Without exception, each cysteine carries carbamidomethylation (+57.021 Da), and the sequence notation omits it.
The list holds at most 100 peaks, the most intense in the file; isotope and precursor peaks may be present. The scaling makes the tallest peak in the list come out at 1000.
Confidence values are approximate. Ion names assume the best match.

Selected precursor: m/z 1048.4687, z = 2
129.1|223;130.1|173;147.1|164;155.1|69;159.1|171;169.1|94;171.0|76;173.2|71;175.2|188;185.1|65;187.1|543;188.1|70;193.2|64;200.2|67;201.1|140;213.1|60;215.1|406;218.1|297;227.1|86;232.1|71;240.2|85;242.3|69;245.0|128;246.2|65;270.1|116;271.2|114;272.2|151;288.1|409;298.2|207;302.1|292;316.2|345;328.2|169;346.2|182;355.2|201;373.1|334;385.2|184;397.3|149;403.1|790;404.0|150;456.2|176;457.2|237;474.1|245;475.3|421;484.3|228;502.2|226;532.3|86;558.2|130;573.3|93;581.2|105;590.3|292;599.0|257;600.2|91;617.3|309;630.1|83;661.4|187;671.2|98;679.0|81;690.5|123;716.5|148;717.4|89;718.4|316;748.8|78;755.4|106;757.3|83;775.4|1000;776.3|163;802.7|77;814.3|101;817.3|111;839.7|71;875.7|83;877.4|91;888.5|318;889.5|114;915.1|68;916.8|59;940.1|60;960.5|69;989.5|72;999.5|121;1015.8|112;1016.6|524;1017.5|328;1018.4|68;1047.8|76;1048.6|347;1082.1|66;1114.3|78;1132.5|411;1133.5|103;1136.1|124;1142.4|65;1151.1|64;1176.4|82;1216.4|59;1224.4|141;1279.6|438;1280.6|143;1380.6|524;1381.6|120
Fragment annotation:
775.4,y(8)
187.1,a(2)
1380.6,y(13)
1279.6,y(12)
475.3,y(4)
1132.5,y(11)
288.1,a(3)
215.1,b(2)
316.2,b(3)
373.1,b(4)
1017.5,y(10)
888.5,y(9)
718.4,y(7)
617.3,b(6)
218.1,y(2)
590.3,y(5)
457.2,y(4)-H2O
484.3,b(5)-H2O
502.2,b(5)
129.1,y(1)-H2O
298.2,b(3)-H2O
355.2,b(4)-H2O
661.4,y(6)
346.2,y(3)
328.2,y(3)-H2O
147.1,y(1)
776.3,y(8) isotope
716.5,b(7)
1280.6,y(12) isotope
201.1,y(2)-NH3
999.5,y(10)-H2O
1381.6,y(13) isotope
889.5,y(9) isotope
817.3,b(8)
1133.5,y(11) isotope
573.3,y(5)-NH3
717.4,b(7) isotope
1018.4,y(10) isotope
200.2,y(2)-H2O
Best match: DVTGEDVTFDELGGADEQAK
Confidence: 0.99
Modified residues: none
Monoisotopic mass: 2094.9229 Da
Explained intensity: 57%
Protein: Propionyl-CoA carboxylase beta chain (MSMEG_6391, A0R616)

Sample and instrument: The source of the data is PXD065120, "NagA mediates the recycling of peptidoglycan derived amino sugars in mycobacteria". The specimen is from Mycolicibacterium smegmatis. Recorded for this sample: material: whole cells; medium: Middlebrook 7H9; time: mid-exponential phase (OD600 0.8); genotype: wild type. Digest: trypsin. Data acquired on Orbitrap Fusion. Fragment tolerance: 0.5 m/z.